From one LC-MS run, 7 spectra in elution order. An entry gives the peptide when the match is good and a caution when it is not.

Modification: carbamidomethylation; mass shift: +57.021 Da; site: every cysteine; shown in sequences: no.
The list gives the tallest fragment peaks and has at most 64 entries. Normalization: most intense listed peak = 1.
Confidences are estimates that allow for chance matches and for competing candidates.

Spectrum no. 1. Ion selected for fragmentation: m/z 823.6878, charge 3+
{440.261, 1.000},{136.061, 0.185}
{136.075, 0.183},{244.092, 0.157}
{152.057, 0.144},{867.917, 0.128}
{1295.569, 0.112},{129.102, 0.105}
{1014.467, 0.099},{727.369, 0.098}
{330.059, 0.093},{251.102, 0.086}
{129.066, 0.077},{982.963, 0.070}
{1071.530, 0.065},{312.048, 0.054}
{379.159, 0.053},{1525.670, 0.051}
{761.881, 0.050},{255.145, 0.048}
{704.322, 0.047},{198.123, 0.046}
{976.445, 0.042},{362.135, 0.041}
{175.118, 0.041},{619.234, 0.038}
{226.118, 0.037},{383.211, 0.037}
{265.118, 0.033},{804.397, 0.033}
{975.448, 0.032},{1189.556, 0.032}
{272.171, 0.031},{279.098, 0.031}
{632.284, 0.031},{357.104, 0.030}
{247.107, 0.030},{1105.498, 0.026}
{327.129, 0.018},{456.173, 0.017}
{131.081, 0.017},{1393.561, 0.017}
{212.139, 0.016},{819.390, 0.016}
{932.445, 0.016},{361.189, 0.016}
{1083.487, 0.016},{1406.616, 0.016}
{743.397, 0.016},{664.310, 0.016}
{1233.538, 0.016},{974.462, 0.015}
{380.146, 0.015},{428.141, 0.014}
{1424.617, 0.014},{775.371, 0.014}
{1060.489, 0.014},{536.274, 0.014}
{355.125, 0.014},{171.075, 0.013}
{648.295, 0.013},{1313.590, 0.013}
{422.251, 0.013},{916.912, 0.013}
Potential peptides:
* GADYTEPDS(ph)PREPPGGAHDPAPR - confident, 99%
What each peak is:
b2 129.066
imm(Y) 136.075
y1 175.118
b3 244.092
int. YT-H2O 247.107
int. DY-CO 251.102
y2-NH3 255.145
int. YT 265.118
y2 272.171
int. DY 279.098
int. DYT-H2O 362.135
int. DYT 380.146
y4-H2O 422.251
y4 440.261
y11++ 536.274
b6-H2O 619.234
y14++ 727.369
y15-H3PO4++ 761.881
y16-H3PO4++ 819.390
y17-H3PO4++ 867.917
y17++ 916.912
y18-H3PO4++ 932.445
y19-H3PO4++ 982.963
y11 1071.530

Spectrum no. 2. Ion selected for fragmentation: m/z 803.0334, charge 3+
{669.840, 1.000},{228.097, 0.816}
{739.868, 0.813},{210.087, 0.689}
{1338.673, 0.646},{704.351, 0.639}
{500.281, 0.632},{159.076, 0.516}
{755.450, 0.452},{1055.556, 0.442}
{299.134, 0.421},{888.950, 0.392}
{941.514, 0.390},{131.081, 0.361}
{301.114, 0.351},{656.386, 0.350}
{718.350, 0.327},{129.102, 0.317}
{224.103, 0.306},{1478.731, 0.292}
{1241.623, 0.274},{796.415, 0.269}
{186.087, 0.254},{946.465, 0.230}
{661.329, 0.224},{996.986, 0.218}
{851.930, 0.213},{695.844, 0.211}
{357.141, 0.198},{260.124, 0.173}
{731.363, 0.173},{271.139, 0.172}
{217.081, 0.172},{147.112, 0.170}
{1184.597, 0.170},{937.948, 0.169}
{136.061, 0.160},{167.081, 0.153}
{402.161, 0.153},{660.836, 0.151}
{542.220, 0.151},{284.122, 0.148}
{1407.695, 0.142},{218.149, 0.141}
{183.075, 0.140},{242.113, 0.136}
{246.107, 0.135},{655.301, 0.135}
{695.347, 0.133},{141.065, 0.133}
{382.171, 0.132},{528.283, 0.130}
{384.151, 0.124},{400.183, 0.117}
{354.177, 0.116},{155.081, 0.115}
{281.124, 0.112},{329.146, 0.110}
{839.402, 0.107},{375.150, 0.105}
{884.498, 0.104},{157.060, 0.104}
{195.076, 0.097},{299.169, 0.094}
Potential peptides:
* ASSATDGQLAS(ph)PGENGEVRPGQAK - confident, 99%
What each peak is:
y1-H2O 129.102
a2 131.081
b2-H2O 141.065
y1 147.112
int. PG 155.081
b2 159.076
int. GQ 186.087
int. TD 217.081
y2 218.149
b3-H2O 228.097
int. SAT-H2O 242.113
b3 246.107
int. SAT 260.124
int. PGE 284.122
b4-H2O 299.134
int. GQL 299.169
int. DGQ 301.114
int. PGQA 354.177
int. SATD 375.150
b5-H2O 400.183
int. TDGQ 402.161
y5 500.281
y10++ 528.283
y6 656.386
y13-H2O++ 660.836
y13-NH3++ 661.329
y13++ 669.840
y14-H3PO4++ 704.351
y15-H3PO4++ 739.868
y7 755.450
y16-H3PO4++ 796.415
y8 884.498
y18-H3PO4++ 888.950
y9 941.514
y19-H3PO4++ 946.465
y20-H3PO4++ 996.986
y10 1055.556
y11 1184.597
y12 1241.623
y13 1338.673
y14-H3PO4 1407.695
y15-H3PO4 1478.731

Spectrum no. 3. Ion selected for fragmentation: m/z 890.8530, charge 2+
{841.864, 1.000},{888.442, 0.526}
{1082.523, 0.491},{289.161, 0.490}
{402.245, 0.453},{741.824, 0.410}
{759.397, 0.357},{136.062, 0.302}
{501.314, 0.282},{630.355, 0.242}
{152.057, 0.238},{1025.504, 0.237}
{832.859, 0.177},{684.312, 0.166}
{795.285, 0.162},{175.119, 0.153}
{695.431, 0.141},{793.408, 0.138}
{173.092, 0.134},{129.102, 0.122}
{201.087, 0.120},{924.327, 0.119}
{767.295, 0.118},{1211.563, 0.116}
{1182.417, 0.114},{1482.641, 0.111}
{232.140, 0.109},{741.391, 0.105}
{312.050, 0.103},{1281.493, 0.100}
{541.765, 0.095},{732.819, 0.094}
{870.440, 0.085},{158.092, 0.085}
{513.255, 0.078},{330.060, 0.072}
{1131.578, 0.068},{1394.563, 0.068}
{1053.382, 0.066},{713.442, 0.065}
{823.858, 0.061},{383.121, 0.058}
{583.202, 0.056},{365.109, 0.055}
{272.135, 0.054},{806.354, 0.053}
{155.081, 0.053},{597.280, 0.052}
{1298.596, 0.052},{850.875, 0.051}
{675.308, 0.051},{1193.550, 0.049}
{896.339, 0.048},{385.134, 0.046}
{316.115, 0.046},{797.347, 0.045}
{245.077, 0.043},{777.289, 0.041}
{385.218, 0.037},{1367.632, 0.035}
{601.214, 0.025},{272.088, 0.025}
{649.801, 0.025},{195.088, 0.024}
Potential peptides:
* AEDS(ph)SEGHEEEVLGGR - confident, 99%
What each peak is:
y1-NH3 158.092
a2 173.092
y1 175.119
int. GH 195.088
b2 201.087
y2 232.140
int. ED 245.077
y3-NH3 272.135
y3 289.161
b3 316.115
b4-H3PO4 385.134
y4-NH3 385.218
y4 402.245
y5 501.314
y9++ 513.255
y10++ 541.765
y11-H2O++ 597.280
b6-H3PO4 601.214
y6 630.355
y12++ 649.801
y13-H3PO4++ 684.312
y7-H2O 741.391
y14-H3PO4++ 741.824
y7 759.397
b8-H3PO4 795.285
y15-H3PO4++ 806.354
precursor-H3PO4++ 841.864
y8 888.442
b9-H3PO4 924.327
y9 1025.504
b10-H3PO4 1053.382
y10 1082.523
b11-H3PO4 1182.417
y11-H2O 1193.550
y11 1211.563
b12-H3PO4 1281.493
y12 1298.596
b13-H3PO4 1394.563
y14-H3PO4 1482.641

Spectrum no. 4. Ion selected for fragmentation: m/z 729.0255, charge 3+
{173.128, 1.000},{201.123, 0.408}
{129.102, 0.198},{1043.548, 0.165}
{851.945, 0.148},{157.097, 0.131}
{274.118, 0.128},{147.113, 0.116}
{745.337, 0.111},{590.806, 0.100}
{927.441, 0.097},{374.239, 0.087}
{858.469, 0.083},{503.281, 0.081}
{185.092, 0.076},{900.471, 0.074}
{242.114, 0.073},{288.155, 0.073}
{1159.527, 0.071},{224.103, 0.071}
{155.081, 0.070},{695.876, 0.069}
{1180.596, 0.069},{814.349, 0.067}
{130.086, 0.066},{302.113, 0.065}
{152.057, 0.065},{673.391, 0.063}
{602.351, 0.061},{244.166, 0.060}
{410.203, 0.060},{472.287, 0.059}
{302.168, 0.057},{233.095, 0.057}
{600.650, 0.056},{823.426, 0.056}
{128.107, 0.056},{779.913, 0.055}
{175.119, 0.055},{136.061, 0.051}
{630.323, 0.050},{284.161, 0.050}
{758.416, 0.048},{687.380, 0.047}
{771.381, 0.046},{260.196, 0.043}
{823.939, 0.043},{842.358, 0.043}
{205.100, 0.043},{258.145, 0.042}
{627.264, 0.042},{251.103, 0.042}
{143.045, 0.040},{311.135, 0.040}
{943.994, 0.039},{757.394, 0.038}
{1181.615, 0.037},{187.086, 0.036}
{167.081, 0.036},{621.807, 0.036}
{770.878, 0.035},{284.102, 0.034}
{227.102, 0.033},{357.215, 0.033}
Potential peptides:
* TVSPGSVS(ph)PIHGQGQAVENLK - fairly confident, 90%
* TVSPGS(ph)VSPIHGQGQAVENLK - doubtful, 10%
What each peak is under the best match:
y1-H2O 129.102
y1-NH3 130.086
y1 147.113
int. PG 155.081
int. SP-CO 157.097
int. SP-H2O 167.081
a2 173.128
int. SP 185.092
b2 201.123
int. SPG-H2O 224.103
int. SPG 242.114
y2 260.196
int. VSP 284.161
b3 288.155
y3-NH3 357.215
y3 374.239
y4 503.281
y11++ 590.806
y5 602.351
y6 673.391
y13++ 695.876
y15-H3PO4++ 779.913
y17-H3PO4++ 851.945
y8 858.469
y18-H3PO4++ 900.471
y19-H3PO4++ 943.994
y10 1043.548
y11 1180.596

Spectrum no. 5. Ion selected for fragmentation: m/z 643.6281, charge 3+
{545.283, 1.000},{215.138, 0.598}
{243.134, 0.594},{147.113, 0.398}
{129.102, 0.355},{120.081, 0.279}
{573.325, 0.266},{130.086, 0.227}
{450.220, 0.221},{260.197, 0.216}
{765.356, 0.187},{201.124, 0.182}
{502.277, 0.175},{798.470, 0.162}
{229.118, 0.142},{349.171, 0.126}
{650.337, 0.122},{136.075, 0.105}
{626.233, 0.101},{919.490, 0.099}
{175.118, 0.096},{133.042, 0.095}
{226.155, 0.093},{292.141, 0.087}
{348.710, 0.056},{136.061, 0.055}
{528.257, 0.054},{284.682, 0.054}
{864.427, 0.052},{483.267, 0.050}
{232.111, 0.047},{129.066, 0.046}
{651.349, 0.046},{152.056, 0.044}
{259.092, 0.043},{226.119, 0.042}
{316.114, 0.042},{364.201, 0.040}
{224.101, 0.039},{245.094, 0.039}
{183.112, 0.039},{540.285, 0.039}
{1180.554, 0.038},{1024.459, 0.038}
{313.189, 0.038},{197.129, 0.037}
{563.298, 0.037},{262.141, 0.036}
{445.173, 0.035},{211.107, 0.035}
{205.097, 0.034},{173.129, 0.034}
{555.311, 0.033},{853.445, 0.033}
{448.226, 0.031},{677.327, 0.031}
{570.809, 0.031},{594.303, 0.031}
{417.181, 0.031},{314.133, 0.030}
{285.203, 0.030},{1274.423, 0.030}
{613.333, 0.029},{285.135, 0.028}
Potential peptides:
* IEVEEGFCS(ph)PKPSEIK - fairly confident, 90%
What each peak is:
imm(F) 120.081
y1-H2O 129.102
y1-NH3 130.086
imm(C(cam)) 133.042
y1 147.113
a2 215.138
b2 243.134
y2 260.197
int. KPS 313.189
int. PSE 314.133
int. EEG 316.114
y5-H2O 555.311
y5 573.325
y7 798.470

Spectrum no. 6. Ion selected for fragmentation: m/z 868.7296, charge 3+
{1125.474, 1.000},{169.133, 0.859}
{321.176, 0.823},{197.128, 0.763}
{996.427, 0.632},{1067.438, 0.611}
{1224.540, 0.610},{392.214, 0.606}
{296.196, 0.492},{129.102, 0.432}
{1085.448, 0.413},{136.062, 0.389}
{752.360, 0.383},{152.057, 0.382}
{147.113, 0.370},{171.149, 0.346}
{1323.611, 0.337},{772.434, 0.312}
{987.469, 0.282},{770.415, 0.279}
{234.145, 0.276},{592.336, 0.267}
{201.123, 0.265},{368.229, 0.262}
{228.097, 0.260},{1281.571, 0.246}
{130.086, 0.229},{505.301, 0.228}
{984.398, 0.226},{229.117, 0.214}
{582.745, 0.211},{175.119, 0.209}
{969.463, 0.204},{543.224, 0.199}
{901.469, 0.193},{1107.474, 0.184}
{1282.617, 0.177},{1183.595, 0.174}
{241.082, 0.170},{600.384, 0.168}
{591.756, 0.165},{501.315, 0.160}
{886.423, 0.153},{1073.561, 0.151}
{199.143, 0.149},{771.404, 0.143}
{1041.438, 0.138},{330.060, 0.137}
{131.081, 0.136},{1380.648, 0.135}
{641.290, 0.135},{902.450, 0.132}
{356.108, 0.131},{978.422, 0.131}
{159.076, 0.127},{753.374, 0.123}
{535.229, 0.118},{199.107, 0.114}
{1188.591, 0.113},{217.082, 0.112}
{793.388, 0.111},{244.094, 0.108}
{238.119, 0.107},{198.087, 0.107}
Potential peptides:
* KGS(ph)ISSTQDTPVVVEEDCSLASSK - tentative, 60%
* KGSIS(ph)STQDTPVVVEEDCSLASSK - doubtful, 25%
* KGSISS(ph)TQDTPVVVEEDCSLASSK - doubtful, 10%
What each peak is under the best match:
y1-H2O 129.102
y1-NH3 130.086
int. AS-CO 131.081
y1 147.113
int. AS 159.076
int. PV-CO 169.133
int. VV-CO 171.149
int. PV 197.128
int. TP 199.107
int. VV 199.143
int. IS 201.123
int. DT 217.082
int. VE 229.117
y2 234.145
int. QD 244.094
int. PVV 296.196
y3 321.176
b4-H3PO4 368.229
y4 392.214
y5 505.301
b5-H2O 535.229
b10++ 543.224
b11-H2O++ 582.745
b11++ 591.756
y6 592.336
b12++ 641.290
y7 752.360
b8-H3PO4 771.404
b9-H3PO4 886.423
y9-H2O 978.422
b9 984.398
b10-H3PO4 987.469
y9 996.427
b19-H2O++ 1041.438
b10-H2O 1067.438
b10 1085.448
y10-H2O 1107.474
y10 1125.474
b12-H3PO4 1183.595
y11 1224.540
b12 1281.571
y12 1323.611
b13 1380.648

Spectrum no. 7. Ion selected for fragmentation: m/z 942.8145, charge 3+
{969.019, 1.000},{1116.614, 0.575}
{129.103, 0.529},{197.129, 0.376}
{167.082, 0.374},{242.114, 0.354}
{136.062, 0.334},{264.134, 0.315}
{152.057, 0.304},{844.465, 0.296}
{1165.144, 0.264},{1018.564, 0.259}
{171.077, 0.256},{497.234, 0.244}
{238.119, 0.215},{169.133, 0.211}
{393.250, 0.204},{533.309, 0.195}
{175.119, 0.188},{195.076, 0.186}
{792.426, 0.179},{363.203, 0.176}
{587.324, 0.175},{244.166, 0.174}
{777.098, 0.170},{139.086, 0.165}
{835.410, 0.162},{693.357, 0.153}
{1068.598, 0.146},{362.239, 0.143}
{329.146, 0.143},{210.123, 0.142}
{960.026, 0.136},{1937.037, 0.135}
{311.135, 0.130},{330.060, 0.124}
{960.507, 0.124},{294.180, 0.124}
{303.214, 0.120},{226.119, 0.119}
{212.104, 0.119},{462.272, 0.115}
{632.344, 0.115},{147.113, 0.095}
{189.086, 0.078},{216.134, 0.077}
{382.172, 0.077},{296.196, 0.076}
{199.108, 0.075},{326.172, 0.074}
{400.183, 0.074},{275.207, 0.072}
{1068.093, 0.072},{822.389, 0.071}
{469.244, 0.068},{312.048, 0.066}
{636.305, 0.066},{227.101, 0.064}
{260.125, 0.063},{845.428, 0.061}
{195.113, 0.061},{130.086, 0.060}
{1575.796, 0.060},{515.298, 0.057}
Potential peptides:
* TSAAS(ph)PPVVPSAEQPRPIVEEELSKK - fairly confident, 90%
What each peak is:
y1-H2O 129.103
y1-NH3 130.086
y1 147.113
b2-H2O 171.077
b2 189.086
b3-H2O 242.114
b3 260.125
y2 275.207
int. PPV 294.180
int. PVV 296.196
int. AEQ-H2O 311.135
int. AEQ 329.146
y3 362.239
int. PPVV 393.250
b5-H3PO4 400.183
b6-H3PO4 497.234
b8-H3PO4 693.357
b9-H3PO4 792.426
y7-NH3 845.428
y17-H2O++ 960.026
y17-NH3++ 960.507
y17++ 969.019
y18++ 1018.564
y19++ 1068.093
y19++ M+1 1068.598
y20++ 1116.614
y21++ 1165.144
y17 1937.037

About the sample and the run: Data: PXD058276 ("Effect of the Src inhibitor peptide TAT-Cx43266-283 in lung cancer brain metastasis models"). Origin (species): Mus musculus. The study tests whether the Src inhibitor peptide TAT-Cx43266-283 acts against lung cancer brain metastasis, using cancer stem cells from the murine LLC lung cancer line in vitro and as intracranial implants in immunocompetent mice. Phosphoproteomics of cells or brain tumour tissue was used to find signalling pathways changed by the peptide. The enzyme used for digestion was trypsin. The instrument used was Q Exactive.